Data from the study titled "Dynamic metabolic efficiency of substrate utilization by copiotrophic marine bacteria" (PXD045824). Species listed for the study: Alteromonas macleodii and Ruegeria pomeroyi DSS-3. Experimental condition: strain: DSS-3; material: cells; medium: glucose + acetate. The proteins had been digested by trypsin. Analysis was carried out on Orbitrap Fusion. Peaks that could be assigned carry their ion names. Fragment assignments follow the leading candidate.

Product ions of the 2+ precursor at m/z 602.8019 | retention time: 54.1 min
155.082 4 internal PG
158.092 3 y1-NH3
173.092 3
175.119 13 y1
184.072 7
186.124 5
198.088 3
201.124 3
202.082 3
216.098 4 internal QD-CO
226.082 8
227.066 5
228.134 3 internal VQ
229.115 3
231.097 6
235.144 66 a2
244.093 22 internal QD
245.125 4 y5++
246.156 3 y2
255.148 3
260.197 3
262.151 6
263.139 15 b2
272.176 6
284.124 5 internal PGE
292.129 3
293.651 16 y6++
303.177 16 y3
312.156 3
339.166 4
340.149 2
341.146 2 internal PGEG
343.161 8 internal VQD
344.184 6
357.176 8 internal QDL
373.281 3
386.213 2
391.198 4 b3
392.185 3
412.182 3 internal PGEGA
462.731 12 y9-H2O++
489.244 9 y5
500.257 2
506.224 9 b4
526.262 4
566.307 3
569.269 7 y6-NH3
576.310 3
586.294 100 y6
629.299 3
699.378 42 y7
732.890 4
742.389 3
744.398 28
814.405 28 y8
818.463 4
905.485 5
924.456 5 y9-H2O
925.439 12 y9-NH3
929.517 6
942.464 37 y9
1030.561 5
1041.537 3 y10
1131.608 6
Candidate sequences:
1) YVQDLPGEGAR: almost certain, 99%
Molecular formula: C52H81N15O18 | Calculated monoisotopic mass: 1203.5884 Da | Intensity explained: 74% | From protein: Lipoprotein (SPO1331, Q5LTT1) | Species: Ruegeria pomeroyi | Order not shown by the fragments: G7-E8
Probable second peptide in the scan: GSGAAGYLTTGKPATVSNR, 3+, precursor 603.31. Ions: 202.08 b3, 576.31 y5, 744.40 y7, 929.52 y9, 1030.56 y10, 1131.61 y11